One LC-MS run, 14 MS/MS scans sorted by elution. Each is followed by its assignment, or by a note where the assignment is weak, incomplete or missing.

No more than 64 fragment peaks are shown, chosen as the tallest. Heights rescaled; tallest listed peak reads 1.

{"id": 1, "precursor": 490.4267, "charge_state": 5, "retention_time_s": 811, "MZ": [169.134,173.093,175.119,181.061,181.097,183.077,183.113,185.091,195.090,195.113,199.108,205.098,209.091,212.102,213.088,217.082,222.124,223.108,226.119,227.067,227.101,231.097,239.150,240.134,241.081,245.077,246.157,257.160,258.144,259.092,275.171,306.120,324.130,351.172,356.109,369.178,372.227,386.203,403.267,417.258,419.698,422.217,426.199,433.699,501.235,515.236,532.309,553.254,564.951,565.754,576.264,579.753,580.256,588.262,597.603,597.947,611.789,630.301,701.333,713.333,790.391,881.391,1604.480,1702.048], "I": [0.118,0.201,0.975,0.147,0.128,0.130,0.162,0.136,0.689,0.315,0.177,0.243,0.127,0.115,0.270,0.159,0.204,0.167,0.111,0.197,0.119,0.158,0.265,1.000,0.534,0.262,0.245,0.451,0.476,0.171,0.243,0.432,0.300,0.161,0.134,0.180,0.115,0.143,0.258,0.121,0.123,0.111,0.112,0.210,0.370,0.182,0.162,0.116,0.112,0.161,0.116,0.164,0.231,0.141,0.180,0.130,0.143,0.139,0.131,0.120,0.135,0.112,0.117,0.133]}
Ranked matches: {"HGEW[Oxidation]RPSYEKQEDEEEKQK": "medium", "HGEWRP[Oxidation]SYEKQEDEEEKQK": "very low"}
Marked peaks for the first candidate:
b2	195.090
y2-NH3	258.144
y2-H2O	257.160
b3-H2O	306.120
b3	324.130
y3	403.267
y2	275.171
b9++ isotope	580.256
b7++	433.699
b8++	515.236
b9++	579.753
y4	532.309
internal-EKQ	386.203
y6	790.391
y11-H2O++	701.333

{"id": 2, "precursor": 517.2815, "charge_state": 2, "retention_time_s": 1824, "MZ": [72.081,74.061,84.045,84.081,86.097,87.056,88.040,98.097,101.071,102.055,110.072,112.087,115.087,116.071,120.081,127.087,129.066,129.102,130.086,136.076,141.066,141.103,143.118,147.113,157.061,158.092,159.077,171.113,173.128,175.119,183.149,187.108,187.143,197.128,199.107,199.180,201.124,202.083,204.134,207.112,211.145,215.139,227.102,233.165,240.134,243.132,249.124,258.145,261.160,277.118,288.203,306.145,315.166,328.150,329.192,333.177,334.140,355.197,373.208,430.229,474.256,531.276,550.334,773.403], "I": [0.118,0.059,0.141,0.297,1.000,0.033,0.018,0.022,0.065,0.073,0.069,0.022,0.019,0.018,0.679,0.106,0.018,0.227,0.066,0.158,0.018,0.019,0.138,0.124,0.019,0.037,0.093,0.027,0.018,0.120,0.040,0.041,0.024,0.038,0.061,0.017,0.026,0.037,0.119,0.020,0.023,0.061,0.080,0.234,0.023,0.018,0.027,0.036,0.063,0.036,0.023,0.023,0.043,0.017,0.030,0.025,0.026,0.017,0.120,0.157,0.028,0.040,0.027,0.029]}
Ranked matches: {"LFE[Carbamidomethyl]ITPEK": "low", "LFEITPE[Carbamidomethyl]K": "very low", "[Carbamidomethyl]-LFEITPEK": "very low"}
Marked peaks for the first candidate:
immonium L/I	86.097
immonium F	120.081
immonium K-NH3	84.081
a2	233.165
y1-H2O	129.102
immonium E-H2O	84.045
y1	147.113
y3	373.208
internal-PE	227.102
immonium E	102.055
y1-NH3	130.086
b2	261.160
internal-IT	215.139
internal-TP	199.107
immonium T	74.061
internal-IT-H2O	197.128
y2-H2O	258.145
y6	773.403
y4	474.256
internal-TP-CO	171.113
internal-FE[Carbamidomethyl]	334.140
internal-IT-CO	187.143
internal-FE[Carbamidomethyl]-CO	306.145
y3-H2O	355.197
internal-TPE	328.150

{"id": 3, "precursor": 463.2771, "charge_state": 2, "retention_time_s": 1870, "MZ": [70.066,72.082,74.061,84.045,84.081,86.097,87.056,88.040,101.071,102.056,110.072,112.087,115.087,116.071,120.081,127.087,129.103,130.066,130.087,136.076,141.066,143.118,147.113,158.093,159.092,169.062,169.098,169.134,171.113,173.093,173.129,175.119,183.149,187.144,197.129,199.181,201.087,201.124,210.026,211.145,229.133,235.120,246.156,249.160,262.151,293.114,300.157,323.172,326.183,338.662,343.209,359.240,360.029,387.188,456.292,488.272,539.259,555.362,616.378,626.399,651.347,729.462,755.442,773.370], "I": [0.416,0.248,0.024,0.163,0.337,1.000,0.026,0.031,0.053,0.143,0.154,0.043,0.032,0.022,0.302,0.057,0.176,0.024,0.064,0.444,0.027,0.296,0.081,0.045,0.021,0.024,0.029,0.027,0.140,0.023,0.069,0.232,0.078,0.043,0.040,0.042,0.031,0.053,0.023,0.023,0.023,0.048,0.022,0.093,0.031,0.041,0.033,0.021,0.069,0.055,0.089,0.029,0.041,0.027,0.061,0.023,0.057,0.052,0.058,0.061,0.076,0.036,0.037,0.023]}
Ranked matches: {"GLEAVLPAR": "high"}
Calculated mass: 924.5393 Da
Mass error: +0.4 ppm
Bond coverage: 7 of 8
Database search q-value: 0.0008
Marked peaks:
immonium L/I	86.097
immonium P	70.066
a2	143.118
immonium V	72.082
y1	175.119
immonium E-H2O	84.045
immonium E	102.056
b2	171.113
y3	343.209
internal-LP-CO	183.149
y3-NH3	326.183
y6	626.399
y4	456.292
y5	555.362
y1-NH3	158.093
immonium R-NH3	112.087
y7	755.442
b3	300.157
internal-EA	201.087
internal-PA	169.098
y2-NH3	229.133
internal-LP	211.145
internal-EA-CO	173.093
y2	246.156

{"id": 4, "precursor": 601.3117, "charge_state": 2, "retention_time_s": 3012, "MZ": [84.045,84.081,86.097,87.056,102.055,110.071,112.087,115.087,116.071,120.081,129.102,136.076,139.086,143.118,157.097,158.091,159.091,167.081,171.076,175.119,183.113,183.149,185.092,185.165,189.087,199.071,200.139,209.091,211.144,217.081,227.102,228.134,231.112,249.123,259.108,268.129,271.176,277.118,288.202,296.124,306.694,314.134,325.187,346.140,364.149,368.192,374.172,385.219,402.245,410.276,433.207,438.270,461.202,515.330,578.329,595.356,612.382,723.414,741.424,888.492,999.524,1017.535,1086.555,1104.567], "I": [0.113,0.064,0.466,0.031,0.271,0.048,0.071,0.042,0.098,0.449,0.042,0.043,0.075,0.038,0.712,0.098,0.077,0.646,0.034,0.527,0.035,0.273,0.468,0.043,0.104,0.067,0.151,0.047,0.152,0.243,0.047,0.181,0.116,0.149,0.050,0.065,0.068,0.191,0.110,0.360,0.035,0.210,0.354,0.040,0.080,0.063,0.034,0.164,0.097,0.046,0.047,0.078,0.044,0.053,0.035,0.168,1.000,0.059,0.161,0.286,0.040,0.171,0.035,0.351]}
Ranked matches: {"PSEFEPINLR": "high"}
Calculated mass: 1200.6139 Da
Mass error: -4.2 ppm
Bond coverage: 9 of 9
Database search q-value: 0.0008
Marked peaks:
y5	612.382
a2	157.097
b2-H2O	167.081
y1	175.119
b2	185.092
immonium L/I	86.097
immonium F	120.081
b3-H2O	296.124
internal-PIN	325.187
y9	1104.567
y7	888.492
internal-PI-CO	183.149
immonium E	102.055
internal-SE	217.081
b3	314.134
internal-EF	277.118
internal-IN	228.134
y8	1017.535
y5-NH3	595.356
y3-NH3	385.219
y6	741.424
internal-PI	211.144
internal-IN-CO	200.139
internal-EF-CO	249.123
immonium E-H2O	84.045
y2	288.202
internal-SE-CO	189.087
y1-NH3	158.091
y3	402.245
internal-SEF	364.149
internal-PINL	438.270
immonium R-NH3	112.087
y2-NH3	271.176
internal-SE-H2O	199.071
y6-H2O	723.414
y4	515.330
internal-EF-H2O	259.108
a4	433.207
internal-EP-H2O	209.091
internal-EP	227.102
b4	461.202
y8-H2O	999.524
internal-SEF-H2O	346.140
y9-H2O	1086.555
y5++	306.694
internal-FEP	374.172
immonium N	87.056

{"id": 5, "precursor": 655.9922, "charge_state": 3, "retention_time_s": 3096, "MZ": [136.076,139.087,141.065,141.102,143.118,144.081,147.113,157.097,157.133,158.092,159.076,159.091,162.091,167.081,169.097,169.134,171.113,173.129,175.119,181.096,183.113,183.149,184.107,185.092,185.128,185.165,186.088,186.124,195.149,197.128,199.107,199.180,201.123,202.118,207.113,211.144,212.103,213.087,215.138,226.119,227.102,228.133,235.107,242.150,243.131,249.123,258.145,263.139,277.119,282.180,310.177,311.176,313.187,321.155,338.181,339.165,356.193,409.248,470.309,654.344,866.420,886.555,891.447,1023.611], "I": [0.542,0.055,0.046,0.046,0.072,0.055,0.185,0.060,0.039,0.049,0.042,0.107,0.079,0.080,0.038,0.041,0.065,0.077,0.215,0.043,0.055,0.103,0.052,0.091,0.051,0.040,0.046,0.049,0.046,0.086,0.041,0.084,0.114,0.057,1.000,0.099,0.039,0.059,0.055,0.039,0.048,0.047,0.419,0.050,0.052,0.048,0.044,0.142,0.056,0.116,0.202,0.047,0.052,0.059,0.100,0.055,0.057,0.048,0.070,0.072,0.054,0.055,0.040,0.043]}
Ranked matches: {"SFLPSK[Carbamyl]YAVEM[Oxidation]SSAVYK": "very low"}
Marked peaks:
a2	207.113
immonium Y	136.076
b2	235.107
y2	310.177
y1	147.113
internal-VY	263.139
internal-LP-CO	183.149
internal-PSK[Carbamyl]-H2O	338.181
internal-LP	211.144
internal-PS	185.092
internal-PS-H2O	167.081
internal-AV-CO	143.118
y6	654.344
internal-AV	171.113
internal-PS-CO	157.097
internal-PSK[Carbamyl]	356.193
y15++	866.420
y3	409.248
internal-SA-H2O	141.065
internal-SAV	258.145
internal-SA	159.076

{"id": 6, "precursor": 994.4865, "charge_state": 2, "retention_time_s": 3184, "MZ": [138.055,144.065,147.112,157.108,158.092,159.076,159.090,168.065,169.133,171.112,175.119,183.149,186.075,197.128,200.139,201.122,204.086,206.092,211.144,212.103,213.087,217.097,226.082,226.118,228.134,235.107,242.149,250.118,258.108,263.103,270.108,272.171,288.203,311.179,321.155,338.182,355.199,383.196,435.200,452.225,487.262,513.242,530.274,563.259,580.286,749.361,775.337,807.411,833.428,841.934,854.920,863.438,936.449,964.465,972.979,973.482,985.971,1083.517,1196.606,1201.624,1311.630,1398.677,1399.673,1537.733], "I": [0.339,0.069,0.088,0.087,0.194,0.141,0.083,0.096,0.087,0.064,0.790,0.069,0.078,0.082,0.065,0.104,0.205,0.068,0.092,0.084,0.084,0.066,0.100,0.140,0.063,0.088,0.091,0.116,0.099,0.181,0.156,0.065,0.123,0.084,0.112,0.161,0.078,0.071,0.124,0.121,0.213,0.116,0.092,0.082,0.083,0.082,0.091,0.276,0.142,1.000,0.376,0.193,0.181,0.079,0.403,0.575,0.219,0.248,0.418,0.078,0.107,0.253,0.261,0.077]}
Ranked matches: {"FDK[Carbamyl]RSDLFENLQNYR": "medium", "[Carbamyl]-FDKRSDLFENLQNYR": "very low"}
Marked peaks for the first candidate:
y1	175.119
y9	1196.606
y13-NH3++	854.920
y6	807.411
y11 isotope	1399.673
y11	1398.677
y8	1083.517
parent-NH3++	985.971
y1-NH3	158.092
y13++	863.438
b2	263.103
y7	936.449
y2	338.182
y3-NH3	435.200
y3	452.225
y2-NH3	321.155
y10	1311.630
internal-LQ	242.149
b6-NH3	775.337
a2	235.107
y1-H2O	157.108
y4	580.286
y4-NH3	563.259
y12-NH3	1537.733
internal-NL-CO	200.139
internal-NL	228.134

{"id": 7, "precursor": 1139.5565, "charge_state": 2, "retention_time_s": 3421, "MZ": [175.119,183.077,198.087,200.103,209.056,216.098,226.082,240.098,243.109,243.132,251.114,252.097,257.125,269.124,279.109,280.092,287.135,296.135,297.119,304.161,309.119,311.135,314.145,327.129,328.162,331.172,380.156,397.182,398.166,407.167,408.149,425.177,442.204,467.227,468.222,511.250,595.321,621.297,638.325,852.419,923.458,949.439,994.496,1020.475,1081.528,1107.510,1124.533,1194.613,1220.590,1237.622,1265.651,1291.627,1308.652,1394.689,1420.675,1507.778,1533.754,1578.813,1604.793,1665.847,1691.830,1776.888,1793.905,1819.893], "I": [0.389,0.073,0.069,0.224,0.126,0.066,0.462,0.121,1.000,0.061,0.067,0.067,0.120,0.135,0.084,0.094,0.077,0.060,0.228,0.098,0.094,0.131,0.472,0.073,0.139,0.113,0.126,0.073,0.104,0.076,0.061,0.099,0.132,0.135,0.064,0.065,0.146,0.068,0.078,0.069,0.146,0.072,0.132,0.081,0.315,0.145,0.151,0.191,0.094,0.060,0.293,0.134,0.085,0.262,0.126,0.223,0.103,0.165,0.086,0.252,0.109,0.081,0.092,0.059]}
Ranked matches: no reliable match

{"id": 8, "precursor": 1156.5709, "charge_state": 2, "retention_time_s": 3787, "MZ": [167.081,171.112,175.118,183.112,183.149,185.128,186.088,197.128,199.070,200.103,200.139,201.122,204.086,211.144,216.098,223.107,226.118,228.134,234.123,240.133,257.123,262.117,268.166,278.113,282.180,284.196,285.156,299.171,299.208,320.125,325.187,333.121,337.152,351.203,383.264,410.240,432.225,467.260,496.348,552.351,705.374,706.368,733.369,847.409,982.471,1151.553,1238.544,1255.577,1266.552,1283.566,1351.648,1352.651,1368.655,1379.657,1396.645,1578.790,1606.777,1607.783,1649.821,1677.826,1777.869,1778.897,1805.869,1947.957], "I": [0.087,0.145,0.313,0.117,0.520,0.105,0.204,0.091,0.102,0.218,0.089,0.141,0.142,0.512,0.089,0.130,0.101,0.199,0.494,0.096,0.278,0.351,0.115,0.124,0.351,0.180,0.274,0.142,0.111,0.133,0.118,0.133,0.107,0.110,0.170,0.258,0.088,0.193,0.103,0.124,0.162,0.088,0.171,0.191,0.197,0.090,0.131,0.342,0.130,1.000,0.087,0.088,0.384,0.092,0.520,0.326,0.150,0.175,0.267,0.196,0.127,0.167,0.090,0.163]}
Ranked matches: {"R[Methyl]STC[Carbamidomethyl]TINYGSELPLAQGINFG": "very low"}
Marked peaks:
b11	1283.566
b12	1396.645
a12	1368.655
internal-PLA	282.180
a11	1255.577
a14	1578.790
internal-AQG	257.123
internal-GIN	285.156
a15	1649.821
internal-PLAQ	410.240
b15	1677.826
internal-PLAQG	467.260
b7	847.409
b14 isotope	1607.783
b6	733.369
a6	705.374
b14	1606.777
internal-QGI	299.171
y3-NH3	320.125
y2	223.107
b11-NH3	1266.552
y3	337.152
b16	1805.869
y4-H2O	432.225

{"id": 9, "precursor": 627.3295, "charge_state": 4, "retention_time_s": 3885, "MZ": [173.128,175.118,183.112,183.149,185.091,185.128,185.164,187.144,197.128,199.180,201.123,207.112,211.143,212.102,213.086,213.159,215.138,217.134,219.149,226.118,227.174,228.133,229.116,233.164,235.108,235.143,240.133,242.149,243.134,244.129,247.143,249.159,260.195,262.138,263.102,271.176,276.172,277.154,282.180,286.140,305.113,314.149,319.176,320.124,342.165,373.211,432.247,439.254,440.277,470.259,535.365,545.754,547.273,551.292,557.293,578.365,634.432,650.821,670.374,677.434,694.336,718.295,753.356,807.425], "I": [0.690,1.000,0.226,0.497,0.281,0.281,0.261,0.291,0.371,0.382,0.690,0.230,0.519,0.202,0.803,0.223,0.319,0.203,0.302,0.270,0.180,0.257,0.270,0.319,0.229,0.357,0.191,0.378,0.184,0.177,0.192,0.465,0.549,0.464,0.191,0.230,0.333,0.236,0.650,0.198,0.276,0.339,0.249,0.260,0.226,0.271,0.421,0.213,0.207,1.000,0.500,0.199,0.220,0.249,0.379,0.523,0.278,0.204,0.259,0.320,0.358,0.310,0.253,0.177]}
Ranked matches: {"APLIDNPDFKDDPDLYVFK[Carbamyl]LK": "very low"}
Marked peaks:
b3	282.180
y2	260.195
y4	578.365
y5	677.434

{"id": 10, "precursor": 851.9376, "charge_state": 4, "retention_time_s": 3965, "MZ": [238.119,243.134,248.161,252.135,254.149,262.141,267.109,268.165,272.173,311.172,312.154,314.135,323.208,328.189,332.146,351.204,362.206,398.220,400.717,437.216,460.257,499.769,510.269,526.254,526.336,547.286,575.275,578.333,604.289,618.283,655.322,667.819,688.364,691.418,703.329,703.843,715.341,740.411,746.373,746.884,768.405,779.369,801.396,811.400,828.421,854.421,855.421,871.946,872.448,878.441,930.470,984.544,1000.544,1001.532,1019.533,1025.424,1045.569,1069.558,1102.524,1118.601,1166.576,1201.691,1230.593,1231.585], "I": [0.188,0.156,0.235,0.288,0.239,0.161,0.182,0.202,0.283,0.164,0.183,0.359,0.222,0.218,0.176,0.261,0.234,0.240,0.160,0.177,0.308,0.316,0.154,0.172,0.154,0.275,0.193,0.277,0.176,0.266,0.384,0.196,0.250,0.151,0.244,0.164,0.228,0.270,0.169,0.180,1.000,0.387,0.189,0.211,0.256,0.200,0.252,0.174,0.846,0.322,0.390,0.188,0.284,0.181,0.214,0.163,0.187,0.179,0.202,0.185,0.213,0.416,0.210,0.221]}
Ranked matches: {"VQGK[Carbamyl]GSDILGAVTETVSDIGSSM[Oxidation]IKPIDNANTK": "very low", "[Carbamyl]-VQGKGSDILGAVTETVSDIGSSM[Oxidation]IKPIDNANTK": "very low"}
Marked peaks for the first candidate:
y8	872.448
internal-TET-H2O	314.135
b10++	499.769
y9	1000.544
y5	547.286
b8	828.421
y8-NH3	855.421
y2	248.161
y3	362.206
b7	715.341
b8-NH3	811.400
b11	1069.558
internal-TET	332.146
y14++	746.373

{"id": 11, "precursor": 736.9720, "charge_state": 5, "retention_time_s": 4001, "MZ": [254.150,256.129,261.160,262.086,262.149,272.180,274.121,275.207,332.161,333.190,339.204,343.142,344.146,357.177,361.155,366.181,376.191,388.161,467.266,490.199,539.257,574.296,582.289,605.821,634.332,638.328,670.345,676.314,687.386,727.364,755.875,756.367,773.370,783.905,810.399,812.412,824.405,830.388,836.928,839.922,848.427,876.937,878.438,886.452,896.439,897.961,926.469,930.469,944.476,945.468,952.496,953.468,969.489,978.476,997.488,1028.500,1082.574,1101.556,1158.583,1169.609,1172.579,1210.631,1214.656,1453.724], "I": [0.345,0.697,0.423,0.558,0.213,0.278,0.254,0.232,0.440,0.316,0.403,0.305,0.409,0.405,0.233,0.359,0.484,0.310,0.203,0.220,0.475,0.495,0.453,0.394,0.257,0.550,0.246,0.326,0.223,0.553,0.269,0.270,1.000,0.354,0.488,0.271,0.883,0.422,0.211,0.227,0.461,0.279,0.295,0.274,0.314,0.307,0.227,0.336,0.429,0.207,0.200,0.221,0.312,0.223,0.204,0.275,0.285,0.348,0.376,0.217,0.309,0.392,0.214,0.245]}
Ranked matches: not identified

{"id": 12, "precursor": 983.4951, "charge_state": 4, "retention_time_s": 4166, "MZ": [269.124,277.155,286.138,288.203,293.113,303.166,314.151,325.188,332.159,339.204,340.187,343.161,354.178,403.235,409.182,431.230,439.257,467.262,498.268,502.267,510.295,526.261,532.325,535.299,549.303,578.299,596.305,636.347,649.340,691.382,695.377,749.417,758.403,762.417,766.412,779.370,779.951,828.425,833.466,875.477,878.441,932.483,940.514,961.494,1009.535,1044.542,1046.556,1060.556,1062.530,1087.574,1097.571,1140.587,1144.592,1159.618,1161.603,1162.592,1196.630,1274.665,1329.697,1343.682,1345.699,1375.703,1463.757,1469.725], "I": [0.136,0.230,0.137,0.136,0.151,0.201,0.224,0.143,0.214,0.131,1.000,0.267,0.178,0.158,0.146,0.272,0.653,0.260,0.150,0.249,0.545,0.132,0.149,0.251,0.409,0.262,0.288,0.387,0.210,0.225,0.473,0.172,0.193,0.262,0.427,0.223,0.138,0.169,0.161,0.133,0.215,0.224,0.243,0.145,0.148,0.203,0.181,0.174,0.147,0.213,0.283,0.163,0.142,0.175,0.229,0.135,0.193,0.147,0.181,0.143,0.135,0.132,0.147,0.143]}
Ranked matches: {"AGQPIEVAPSFVFLASNQC[Carbamidomethyl]SSYITGQVLHPNGGTVVNA isolated at M+1": "fairly high"}
Calculated mass: 3928.9418 Da
Bond coverage: 11 of 37
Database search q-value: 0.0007
Marked peaks:
internal-PIE	340.187
internal-PIEV	439.257
internal-PIEVA	510.295
b7	695.377
b8	766.412
b6	596.305
b11	1097.571
internal-PSFV	431.230
b6-H2O	578.299
b5	467.262
internal-PSFVFL	691.382
b10-H2O	932.483
internal-PSF-H2O	314.151
internal-PSF	332.159
y3	303.166
b12	1196.630
b4	354.178
y12-H2O	1159.618
y11-H2O	1060.556
y9	828.425
y15	1463.757
b13	1343.682
y3-NH3	286.138
internal-PNG	269.124
y14-NH3	1345.699
internal-PNGGTV	526.261
internal-QPI	339.204

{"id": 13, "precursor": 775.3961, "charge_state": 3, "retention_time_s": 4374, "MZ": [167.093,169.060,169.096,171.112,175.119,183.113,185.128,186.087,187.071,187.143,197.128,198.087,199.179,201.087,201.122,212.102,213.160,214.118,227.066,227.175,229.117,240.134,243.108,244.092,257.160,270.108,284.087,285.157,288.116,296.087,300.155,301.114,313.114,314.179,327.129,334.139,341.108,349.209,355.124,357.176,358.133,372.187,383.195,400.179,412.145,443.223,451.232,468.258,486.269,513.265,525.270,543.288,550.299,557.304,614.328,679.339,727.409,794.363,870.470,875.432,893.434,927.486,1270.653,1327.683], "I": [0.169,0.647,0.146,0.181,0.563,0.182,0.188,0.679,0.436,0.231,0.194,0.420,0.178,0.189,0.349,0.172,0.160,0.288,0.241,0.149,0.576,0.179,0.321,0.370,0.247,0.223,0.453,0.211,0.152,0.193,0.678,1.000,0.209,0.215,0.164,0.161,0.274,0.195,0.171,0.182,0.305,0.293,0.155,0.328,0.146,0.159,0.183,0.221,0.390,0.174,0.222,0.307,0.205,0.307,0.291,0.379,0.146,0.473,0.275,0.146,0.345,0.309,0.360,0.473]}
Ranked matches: {"GQDAGGVLDAIGETIAEIAH[Carbamidomethyl]TTK": "very low"}
Marked peaks:
b3	301.114
b2	186.087
internal-LDA	300.155
b2-NH3	169.060
y12	1327.683
b3-NH3	284.087
internal-DAG	244.092
y11	1270.653
y8	927.486
y4	543.288
y5	614.328
internal-GGV	214.118
y16++	870.470
internal-AGGV	285.157
y3	349.209
internal-DAIG	357.176
b4-NH3	355.124
b5-NH3	412.145
y6	727.409

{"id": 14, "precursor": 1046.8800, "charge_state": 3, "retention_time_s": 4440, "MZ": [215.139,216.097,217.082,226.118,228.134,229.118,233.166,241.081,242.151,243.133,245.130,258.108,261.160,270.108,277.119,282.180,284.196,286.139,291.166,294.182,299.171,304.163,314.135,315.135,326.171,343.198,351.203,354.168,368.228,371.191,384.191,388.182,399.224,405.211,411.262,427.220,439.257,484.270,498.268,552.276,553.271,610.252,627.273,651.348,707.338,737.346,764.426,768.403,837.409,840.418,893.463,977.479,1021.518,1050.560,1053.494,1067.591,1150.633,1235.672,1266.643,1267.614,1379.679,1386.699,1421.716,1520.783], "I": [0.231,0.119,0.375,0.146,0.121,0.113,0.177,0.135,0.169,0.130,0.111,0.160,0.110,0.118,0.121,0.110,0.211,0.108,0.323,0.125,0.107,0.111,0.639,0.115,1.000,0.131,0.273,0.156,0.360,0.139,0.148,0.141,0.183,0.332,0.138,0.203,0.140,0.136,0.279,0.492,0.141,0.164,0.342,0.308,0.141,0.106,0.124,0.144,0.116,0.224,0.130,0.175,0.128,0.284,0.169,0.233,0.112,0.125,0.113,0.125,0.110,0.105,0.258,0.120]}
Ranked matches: {"SEPIPKVN[Deamidated]DQPVKVVVADNIDDIVFNSGK isolated at M+1": "very low", "SEPIPKVNDQPVKVVVADN[Deamidated]IDDIVFNSGK isolated at M+1": "very low", "SEPIPKVNDQ[Deamidated]PVKVVVADNIDDIVFNSGK isolated at M+1": "very low"}
Marked peaks for the first candidate:
y6++	326.171
b3	314.135
y5	552.276
b2	217.082
y4	405.211
y3	291.166
y6	651.348
b4	427.220
a4	399.224
y4-NH3	388.182
internal-KVN[Deamidated]	343.198
y7	764.426
a3	286.139

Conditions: The sample was digested using trypsin. Fragmentation type: HCD.